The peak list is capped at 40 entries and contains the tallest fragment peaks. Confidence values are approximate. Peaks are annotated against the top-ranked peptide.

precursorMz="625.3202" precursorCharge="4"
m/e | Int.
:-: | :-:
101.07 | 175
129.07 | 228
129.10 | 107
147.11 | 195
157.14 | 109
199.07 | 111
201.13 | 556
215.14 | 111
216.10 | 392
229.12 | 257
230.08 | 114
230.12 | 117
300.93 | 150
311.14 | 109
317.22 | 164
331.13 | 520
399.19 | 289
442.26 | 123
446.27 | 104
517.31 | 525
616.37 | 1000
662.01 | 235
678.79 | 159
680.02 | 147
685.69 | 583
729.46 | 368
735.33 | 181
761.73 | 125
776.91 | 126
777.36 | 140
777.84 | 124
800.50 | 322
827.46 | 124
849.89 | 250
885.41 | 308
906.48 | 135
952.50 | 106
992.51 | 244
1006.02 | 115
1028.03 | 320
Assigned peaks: none
Assignment: none found
Precursor neutral mass: 2497.252 Da

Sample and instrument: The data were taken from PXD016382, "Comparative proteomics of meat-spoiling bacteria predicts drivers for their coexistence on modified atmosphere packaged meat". Sample details: material: bacterial cells; medium: meat simulation medium; time: exponential growth phase. Digestion was done with trypsin. Peptides were fragmented with HCD and the spectra were recorded on Q Exactive HF-X.